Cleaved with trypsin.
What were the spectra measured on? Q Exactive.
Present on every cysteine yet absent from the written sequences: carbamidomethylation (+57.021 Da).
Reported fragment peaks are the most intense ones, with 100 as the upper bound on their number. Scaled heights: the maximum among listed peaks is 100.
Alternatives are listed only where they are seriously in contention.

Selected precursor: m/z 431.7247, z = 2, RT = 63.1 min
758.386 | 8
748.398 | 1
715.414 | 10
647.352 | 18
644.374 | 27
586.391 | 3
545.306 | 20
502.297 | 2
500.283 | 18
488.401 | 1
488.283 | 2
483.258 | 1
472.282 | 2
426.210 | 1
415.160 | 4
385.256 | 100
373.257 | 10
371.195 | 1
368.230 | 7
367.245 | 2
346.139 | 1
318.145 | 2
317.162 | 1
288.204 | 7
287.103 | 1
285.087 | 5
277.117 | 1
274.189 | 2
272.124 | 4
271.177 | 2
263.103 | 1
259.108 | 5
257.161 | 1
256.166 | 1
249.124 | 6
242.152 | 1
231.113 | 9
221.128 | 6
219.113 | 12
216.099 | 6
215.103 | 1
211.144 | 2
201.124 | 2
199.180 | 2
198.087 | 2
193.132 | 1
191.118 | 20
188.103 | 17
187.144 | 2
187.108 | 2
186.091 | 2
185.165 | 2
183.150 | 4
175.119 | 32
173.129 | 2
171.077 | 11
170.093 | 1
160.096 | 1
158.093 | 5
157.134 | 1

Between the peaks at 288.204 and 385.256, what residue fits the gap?
The match is proline (P): gap 97.052, residue mass 97.053.

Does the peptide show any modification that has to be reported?
No, nothing to report.

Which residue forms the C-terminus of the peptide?
Arginine (R).

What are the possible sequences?
NTFDPLR
Probability: 0.99

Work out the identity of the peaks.
y1 (175.119); y2 (288.204); y3 (385.256); y4 (500.283); y5 (647.352); y6 (748.398); b2 (216.099); y1-NH3 (158.093); y2-NH3 (271.177); y3-H2O (367.245); y3-NH3 (368.230); y4-NH3 (483.258); b2-H2O (198.087); b3-NH3 (346.139); a2 (188.103); internal PL-CO (183.150); internal PL (211.144); internal TF-CO (221.128); internal TF-H2O (231.113); internal TF (249.124); internal FD (263.103)

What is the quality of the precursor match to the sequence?
The m/z calculates to 431.7245, so the error is +0.4 ppm.